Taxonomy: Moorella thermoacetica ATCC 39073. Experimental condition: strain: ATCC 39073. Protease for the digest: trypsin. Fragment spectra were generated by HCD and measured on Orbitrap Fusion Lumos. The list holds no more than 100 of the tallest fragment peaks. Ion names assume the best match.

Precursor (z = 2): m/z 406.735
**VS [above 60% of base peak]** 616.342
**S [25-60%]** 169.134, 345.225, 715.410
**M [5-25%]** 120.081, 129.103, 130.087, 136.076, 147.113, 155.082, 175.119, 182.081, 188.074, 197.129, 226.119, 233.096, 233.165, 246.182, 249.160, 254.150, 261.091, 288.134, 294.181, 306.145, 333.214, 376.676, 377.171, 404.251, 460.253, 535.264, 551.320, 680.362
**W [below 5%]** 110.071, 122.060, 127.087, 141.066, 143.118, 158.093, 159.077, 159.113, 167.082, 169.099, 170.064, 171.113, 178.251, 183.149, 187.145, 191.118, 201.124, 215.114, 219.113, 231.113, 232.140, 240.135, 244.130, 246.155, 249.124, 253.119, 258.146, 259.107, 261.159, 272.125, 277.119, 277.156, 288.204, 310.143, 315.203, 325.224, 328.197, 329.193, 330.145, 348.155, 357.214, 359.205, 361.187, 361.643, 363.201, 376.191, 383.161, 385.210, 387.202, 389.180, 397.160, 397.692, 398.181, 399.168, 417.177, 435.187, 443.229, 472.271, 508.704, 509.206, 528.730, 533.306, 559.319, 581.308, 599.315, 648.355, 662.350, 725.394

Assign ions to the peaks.
175.119 → y1 +R
232.140 → y2 +G
345.225 → y3 +L
460.253 → y4 +D
559.319 → y5 +V
616.342 → y6 +G
715.410 → y7 +V
197.129 → b2 +PV
254.150 → b3 +G
158.093 → y1-NH3
215.114 → y2-NH3
328.197 → y3-NH3
443.229 → y4-NH3
599.315 → y6-NH3
169.134 → a2
143.118 → int LG-CO
171.113 → int LG
272.125 → int GVD
385.210 → int GVDL

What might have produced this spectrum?
PVGVDLGR [0.99]

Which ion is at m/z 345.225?
The ion observed at m/z 345.225 is y3. It represents the last 3 residues (LGR), charge 1+.

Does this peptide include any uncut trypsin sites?
Count: 0.

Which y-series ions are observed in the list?
y1, y2, y3, y4, y5, y6 and y7.

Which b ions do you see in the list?
b2 and b3.